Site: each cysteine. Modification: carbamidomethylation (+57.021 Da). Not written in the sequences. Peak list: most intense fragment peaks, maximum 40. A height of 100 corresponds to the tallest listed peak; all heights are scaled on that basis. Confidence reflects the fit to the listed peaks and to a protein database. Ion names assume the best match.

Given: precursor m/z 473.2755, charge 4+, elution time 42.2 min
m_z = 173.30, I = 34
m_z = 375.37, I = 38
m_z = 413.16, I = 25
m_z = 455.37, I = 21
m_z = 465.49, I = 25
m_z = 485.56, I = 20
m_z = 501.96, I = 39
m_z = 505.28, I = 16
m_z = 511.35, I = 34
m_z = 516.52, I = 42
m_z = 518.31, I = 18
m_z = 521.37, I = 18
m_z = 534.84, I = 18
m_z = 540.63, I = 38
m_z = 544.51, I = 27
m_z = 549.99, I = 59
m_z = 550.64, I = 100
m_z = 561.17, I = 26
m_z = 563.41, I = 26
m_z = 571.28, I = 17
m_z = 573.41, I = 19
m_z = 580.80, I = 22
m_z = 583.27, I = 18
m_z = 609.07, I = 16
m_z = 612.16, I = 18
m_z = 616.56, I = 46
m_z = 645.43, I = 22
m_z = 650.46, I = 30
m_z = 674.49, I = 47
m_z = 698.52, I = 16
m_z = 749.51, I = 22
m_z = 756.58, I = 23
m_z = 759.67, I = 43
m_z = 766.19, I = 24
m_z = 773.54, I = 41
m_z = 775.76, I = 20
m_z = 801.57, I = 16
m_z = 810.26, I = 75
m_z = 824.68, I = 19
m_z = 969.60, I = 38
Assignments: 516.52 [y4], 645.43 [y5 +E], 773.54 [y6 +Q], 969.60 [y8 +PV], 485.56 [y8^2], 674.49 [y11^2 +HIQ], 759.67 [y13^2 +AV], 810.26 [y14^2 +T], 573.41 [y15^3 +V], 173.30 [b2 +TA], 756.58 [y6-NH3], 540.63 [y14^3 or y9-H2O^2]
Interpretation: TAVTAVHIQPVQEQIKK (99%)
Modified residues: none | Elemental formula: C84H144N24O25 | Monoisotopic mass: 1889.0734 Da | Error: -0.3 ppm | Matched intensity: 36% | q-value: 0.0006 | Taxon: Pogona vitticeps

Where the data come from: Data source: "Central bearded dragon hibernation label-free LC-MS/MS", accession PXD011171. Organism(s): Pogona vitticeps. Proteins were digested with trypsin. The mass spectrometer was Orbitrap Fusion Lumos. Expect fragment mass errors of up to 0.5 m/z.